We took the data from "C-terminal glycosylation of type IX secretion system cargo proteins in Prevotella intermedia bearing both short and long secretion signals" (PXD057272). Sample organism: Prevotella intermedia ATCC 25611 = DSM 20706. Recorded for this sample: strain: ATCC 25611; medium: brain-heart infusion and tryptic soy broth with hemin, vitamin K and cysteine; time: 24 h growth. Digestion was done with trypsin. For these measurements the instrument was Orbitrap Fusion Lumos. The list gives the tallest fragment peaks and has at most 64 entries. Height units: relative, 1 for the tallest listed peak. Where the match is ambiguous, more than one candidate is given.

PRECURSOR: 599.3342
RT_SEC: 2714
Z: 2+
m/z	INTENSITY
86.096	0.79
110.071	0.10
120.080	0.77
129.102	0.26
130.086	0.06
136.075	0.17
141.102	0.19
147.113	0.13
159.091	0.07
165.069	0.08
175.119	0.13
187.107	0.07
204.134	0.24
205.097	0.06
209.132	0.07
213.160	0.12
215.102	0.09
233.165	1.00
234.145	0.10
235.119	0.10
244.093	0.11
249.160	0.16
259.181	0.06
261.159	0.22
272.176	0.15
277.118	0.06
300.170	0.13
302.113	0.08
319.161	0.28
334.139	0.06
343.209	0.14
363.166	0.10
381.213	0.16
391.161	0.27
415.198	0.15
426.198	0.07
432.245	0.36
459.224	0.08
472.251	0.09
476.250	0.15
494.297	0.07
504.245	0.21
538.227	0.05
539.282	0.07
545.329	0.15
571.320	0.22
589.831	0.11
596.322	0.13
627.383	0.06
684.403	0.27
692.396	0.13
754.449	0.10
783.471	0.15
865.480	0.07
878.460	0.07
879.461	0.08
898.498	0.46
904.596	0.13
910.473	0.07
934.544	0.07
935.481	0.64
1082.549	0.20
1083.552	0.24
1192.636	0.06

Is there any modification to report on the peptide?
No, none.

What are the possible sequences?
1) LWDVLVEPAR: 99%

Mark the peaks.
86.096 imm L/I, 159.091 imm W, 175.119 y1, 272.176 a2, 300.170 b2, 343.209 y3, 415.198 b3, 472.251 y4, 571.320 y5, 684.403 y6, 783.471 y7, 898.498 y8
Likely co-fragmented peptide: IFGGEFIIDGK, 2+, precursor 598.32. Ions: 147.113 y1, 204.134 y2, 261.159 b2, 319.161 y3, 432.245 y4, 504.245 b5, 545.329 y5, 692.396 y6, 878.460 y8, 935.481 y9, 1082.549 y10